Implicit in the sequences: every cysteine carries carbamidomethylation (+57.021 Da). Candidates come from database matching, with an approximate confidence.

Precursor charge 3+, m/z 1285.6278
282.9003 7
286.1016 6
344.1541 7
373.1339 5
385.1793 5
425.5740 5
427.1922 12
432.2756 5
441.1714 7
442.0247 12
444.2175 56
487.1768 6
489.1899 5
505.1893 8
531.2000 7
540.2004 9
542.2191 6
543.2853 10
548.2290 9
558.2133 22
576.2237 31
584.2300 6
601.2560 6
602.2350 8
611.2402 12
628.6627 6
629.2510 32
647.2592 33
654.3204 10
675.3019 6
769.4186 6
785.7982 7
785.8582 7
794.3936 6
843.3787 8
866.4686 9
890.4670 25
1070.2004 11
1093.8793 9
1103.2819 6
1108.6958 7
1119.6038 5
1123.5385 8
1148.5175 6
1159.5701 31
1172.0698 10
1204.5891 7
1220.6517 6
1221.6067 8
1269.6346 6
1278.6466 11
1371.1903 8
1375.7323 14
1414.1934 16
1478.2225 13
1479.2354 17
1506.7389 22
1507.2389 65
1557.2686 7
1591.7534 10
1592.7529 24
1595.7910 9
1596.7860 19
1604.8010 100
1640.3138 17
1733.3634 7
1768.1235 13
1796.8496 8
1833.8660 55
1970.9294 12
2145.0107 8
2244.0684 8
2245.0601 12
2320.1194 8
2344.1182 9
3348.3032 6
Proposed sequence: SDTSGGAAPVGGASGQLVVTATHPYTGQQPGDLSFVPGDR
Confidence in the match: 0.90
Elemental formula: C165H256N48O59; Calculated monoisotopic mass: 3853.8507 Da; Precursor error: +2.8 ppm; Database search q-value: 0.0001; Protein's organism: Sparus aurata
Annotated peaks: b3-H2O at 286.10 | ASGQ internal at 344.15 | b4-H2O at 373.13 | y4-NH3 at 427.19 | y4 at 444.22 | b6-H2O at 487.18 | b6 at 505.19 | y5 at 543.29 | a7 at 548.23 | b7-H2O at 558.21 | b7 at 576.22 | b8-H2O at 629.25 | b8 at 647.26 | PYTGQQ internal at 675.30 | b10 at 843.38 | y8 at 890.47 | y11 at 1159.57 | y22^2 at 1172.07 | y23^2 at 1221.61 | y27^2 at 1414.19 | y29^2 at 1478.22 | y30^2 at 1506.74 | y30^2 13C at 1507.24 | y32-H2O^2 at 1595.79 | y32^2 at 1604.80 | y33^2 at 1640.31 | y17 at 1833.87 | y18 at 1970.93 | y21 at 2244.07 | y21 13C at 2245.06

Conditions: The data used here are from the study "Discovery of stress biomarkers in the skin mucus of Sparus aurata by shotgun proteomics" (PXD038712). Biological source: Sparus aurata. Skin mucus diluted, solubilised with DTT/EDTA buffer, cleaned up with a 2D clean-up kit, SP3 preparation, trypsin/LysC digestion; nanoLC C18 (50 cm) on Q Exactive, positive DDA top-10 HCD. Experimental condition: material: skin mucus; treatment: hypoxia. Protein digestion was performed with trypsin. Mass spectrometer used: Q Exactive.